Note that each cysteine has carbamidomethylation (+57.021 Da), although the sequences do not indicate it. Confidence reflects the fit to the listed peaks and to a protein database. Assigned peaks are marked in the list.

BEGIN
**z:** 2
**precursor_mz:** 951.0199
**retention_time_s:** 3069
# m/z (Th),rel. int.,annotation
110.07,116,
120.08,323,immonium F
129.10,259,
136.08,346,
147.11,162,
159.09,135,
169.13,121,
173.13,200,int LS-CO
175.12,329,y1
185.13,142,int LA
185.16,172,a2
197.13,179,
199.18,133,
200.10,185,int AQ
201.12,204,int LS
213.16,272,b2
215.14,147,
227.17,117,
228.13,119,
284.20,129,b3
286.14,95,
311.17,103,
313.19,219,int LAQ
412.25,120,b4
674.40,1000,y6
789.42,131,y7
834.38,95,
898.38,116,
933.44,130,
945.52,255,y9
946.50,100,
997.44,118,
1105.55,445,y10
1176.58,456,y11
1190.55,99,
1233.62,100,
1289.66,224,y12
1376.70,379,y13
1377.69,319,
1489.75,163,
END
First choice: VLAQLSLACGVDPALAFR
ID confidence: secure, 99%
Modified residues: only the fixed ones | Chemical formula: C85H141N23O24S | Calculated mass: 1900.0241 Da | Error: +0.6 ppm | Intensity explained: 61% | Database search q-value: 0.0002 | Residues whose order the peaks leave open: V1-L2, G10-V11, P13-F17

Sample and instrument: Experimental condition: organism: human gut metagenome; material: feces (ex vivo cultured gut microbiota). Digestion: trypsin. Acquired on Orbitrap Exploris 480 with HCD.